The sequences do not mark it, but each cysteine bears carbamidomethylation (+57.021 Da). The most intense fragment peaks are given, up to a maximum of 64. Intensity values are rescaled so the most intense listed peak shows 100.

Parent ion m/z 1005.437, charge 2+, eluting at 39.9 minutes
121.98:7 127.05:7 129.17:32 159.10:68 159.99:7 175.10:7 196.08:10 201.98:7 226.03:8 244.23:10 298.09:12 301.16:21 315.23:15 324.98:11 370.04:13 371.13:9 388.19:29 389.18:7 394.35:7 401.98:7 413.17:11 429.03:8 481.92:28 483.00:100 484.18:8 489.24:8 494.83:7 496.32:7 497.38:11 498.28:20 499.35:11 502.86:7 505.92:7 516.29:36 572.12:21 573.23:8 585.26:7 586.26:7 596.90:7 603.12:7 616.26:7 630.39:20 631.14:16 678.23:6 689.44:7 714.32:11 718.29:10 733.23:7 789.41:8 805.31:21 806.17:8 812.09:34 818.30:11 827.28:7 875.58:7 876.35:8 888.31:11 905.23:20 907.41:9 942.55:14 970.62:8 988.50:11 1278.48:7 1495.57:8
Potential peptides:
1) NSWKSETEGGESSDSQGPK [99%]
Elemental formula: C81H124N24O36
Share of listed intensity explained: 41%
Cleavages seen: 8 of 18
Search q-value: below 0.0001
Source protein: ATP-dependent RNA helicase DDX4 (Ddx4, Q61496)
Residues: 198-216
Observed mass: 2008.859 Da
Order not shown by the fragments: N1-S2, K4-E6, T7-G9, G10-E11, S13-Q16, P18-K19
Fragment ions: y2 = 244.23, y3 = 301.16, y7 = 718.29, y8 = 805.31, y10^2 = 496.32, y13 = 1278.48, y16^2 = 812.09, y17^2 = 905.23, b2 = 201.98, b3 = 388.19, y1-18 = 129.17, b3-18 = 370.04, b5-18 = 585.26, b6-18 = 714.32, b4-18 or y5-18 = 498.28, y5 or b4 = 516.29, W immonium = 159.10, b3 iso1 = 389.18, y8 iso1 = 806.17

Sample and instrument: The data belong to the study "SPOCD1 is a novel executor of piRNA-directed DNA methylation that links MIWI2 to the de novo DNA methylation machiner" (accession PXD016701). Source species: Mus musculus. Recorded for this sample: material: foetal testis; time: embryonic day 16.5; genotype: wild type; treatment: benzonase; extract: anti-HA immunoprecipitation. The enzyme used for digestion was trypsin. Peptides were fragmented with HCD and the spectra were recorded on Orbitrap Fusion Lumos. Expect fragment mass errors of up to 0.5 m/z.